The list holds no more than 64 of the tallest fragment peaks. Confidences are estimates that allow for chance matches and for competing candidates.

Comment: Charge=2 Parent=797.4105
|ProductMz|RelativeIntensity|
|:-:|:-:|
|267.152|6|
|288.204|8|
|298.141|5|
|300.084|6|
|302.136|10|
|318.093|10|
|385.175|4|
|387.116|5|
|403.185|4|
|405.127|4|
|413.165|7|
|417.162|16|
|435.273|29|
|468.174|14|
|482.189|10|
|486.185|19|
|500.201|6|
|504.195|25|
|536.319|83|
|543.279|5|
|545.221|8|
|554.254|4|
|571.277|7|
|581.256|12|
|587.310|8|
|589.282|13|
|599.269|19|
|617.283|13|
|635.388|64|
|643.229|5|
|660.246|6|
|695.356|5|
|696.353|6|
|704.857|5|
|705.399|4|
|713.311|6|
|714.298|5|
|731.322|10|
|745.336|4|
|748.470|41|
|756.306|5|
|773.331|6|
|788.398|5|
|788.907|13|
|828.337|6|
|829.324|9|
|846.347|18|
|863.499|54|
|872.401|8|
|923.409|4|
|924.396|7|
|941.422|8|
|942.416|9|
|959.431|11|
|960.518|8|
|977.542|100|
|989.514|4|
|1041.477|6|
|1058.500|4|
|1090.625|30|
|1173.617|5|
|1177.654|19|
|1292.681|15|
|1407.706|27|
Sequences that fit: {"SVDDSLNDLVTFIR": 0.99}
PTMs: none
Intensity explained: 79%
Backbone bonds with an ion: 11 of 13
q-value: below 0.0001
Measured neutral mass: 1592.806 Da
Order not fixed by the main ion series: S1-V2, I13-R14
Peak annotations:
- y8, 977.542
- y4, 536.319
- y5, 635.388
- y7, 863.499
- y6, 748.470
- y9, 1090.625
- y3, 435.273
- y12, 1407.706
- b5, 504.195
- b6-H2O, 599.269
- y10, 1177.654
- b5-H2O, 486.185
- b8, 846.347
- b4, 417.162
- y11, 1292.681
- b6, 617.283
- a6, 589.282
- b9, 959.431
- b7, 731.322
- internal-DDS, 318.093
- b3, 302.136
- b8-NH3, 829.324
- b9-NH3, 942.416
- y8-NH3, 960.518
- b9-H2O, 941.422
- y2, 288.204
- internal-DDS-H2O, 300.084
- b8-H2O, 828.337
- b7-H2O, 713.311
- b10-NH3, 1041.477
- precursor-H2O 2+, 788.398
- y12-H2O 2+, 695.356
- b7-NH3, 714.298
- b10, 1058.500

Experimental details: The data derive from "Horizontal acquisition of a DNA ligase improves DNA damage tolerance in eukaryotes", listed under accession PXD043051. Sampled organism(s): Adineta vaga. Experimental condition: material: whole animal soluble protein extract. Proteins were digested with trypsin. Mass spectrometer: timsTOF Pro.